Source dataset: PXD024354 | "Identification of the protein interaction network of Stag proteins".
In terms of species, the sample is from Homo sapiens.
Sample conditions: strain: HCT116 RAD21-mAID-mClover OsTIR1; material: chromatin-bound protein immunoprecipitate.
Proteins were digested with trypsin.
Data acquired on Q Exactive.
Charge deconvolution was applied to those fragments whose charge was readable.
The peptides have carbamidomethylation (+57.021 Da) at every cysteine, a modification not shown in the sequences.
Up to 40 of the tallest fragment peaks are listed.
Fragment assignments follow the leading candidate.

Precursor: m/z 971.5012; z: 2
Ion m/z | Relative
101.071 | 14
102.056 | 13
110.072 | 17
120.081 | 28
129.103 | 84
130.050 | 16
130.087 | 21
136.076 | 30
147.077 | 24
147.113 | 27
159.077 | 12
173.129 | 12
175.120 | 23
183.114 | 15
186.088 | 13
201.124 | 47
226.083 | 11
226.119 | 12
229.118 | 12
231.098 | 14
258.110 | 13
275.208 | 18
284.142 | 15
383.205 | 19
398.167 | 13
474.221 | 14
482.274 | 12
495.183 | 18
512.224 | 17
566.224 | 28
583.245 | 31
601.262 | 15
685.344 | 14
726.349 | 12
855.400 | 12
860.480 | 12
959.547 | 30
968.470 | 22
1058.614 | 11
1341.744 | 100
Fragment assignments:
| m/z | ion |
|---|---|
| 147.113 | y1 |
| 275.208 | y2 |
| 860.480 | y7 |
| 959.547 | y8 |
| 1058.614 | y9 |
| 1341.744 | y11 |
| 601.262 | b7 |
| 129.103 | y1-H2O |
| 130.087 | y1-NH3 |
| 398.167 | b5-H2O |
| 583.245 | b7-H2O |
| 101.071 | a2 |
| 726.349 | PWVVED internal |
| 102.056 | Imm-E |
Top hit: AGTGENAPWVVEDELVKK (confidence 90%)
Modifications: none | Intensity explained: 46% | Residues the ladder does not order: A1-A7, P8-W9, E12-V16